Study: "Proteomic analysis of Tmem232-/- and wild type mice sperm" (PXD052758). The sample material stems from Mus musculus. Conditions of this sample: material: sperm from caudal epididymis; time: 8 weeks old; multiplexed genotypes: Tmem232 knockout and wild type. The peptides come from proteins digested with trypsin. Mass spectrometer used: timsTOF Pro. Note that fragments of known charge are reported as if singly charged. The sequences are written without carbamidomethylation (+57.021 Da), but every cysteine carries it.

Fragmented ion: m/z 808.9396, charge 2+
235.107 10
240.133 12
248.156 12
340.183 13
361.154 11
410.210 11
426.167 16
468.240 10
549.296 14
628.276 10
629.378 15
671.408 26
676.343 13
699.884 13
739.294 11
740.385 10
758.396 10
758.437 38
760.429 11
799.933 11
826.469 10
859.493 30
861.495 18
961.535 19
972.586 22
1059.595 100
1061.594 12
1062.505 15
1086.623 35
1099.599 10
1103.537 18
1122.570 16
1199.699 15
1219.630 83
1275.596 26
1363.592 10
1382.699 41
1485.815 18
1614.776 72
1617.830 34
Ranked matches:
#1 GCLSLNLTSPNISLK: strong
Mods: only the fixed ones; Theoretical neutral mass: 1615.8603 Da; Error: +2.7 ppm; Share of listed intensity explained: 25%; Bonds covered: 6 of 14; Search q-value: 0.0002; Source protein: Tektin-2 (Tekt2, Q922G7); Protein positions: 188-202; Species: Mus musculus; Observed mass: 1615.865 Da
Ion assignments: 671.408: y6, 758.437: y7, 859.493: y8, 972.586: y9, 1086.623: y10, 1199.699: y11, 758.396: b7, 628.276: b6-NH3, 740.385: b7-H2O, 799.933: p-H2O²⁺, 361.154: int. CLS